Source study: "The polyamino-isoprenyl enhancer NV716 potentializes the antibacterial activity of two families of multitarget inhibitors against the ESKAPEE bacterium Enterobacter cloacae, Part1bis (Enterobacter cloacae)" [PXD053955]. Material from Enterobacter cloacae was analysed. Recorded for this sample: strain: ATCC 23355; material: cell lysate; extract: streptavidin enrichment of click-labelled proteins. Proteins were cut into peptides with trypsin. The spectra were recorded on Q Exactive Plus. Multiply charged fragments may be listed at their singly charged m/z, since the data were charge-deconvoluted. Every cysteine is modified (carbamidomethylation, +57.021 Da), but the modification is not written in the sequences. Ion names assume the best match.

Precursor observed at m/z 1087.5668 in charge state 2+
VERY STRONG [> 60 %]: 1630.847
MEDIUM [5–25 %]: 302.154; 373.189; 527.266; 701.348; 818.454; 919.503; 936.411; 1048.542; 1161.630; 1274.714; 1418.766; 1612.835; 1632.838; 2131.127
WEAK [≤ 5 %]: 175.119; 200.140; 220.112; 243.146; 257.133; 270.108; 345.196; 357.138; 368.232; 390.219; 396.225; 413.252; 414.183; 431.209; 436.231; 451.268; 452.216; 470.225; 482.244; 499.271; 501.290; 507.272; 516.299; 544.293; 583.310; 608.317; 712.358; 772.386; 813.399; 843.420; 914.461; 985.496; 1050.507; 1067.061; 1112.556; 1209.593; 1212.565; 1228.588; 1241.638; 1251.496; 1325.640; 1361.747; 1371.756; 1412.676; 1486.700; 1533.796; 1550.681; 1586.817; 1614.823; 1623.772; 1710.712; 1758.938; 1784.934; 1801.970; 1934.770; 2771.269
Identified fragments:
| m/z | ion |
|---|---|
| 175.12 | y1 |
| 436.23 | y3 |
| 507.27 | y4 |
| 608.32 | y5 |
| 818.45 | y7 |
| 919.50 | y8 |
| 1048.54 | y9 |
| 1161.63 | y10 |
| 1274.71 | y11 |
| 1361.75 | y12 |
| 1418.77 | y13 |
| 1533.80 | y14 |
| 1630.85 | y15 |
| 302.15 | b3 |
| 373.19 | b4 |
| 544.29 | b5 |
| 813.40 | b8 |
| 1612.84 | y15-H2O |
| 1784.93 | y16-NH3 |
| 527.27 | b5-NH3 |
| 345.20 | a4 |
| 516.30 | a5 |
| 243.15 | int(AK(+43.01)) |
| 270.11 | int(PDG) |
| 470.23 | int(PDGSI) |
| 583.31 | int(PDGSII) |
Candidate sequences:
1) GLMAK(+43.01)PDGSIIETPITANFR | 0.90
Modified residues: carbamylation on K5
Error: -0.5 ppm
Bonds covered: 15 of 19
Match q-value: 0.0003
Protein: DNA-directed RNA polymerase subunit beta' (rpoC, A0A7H8UAG5)
Position in protein: 745-764
Species: Enterobacter cloacae
Observed mass: 2173.119 Da
Order taken from the database: G1-M3, P14-I15, N18-F19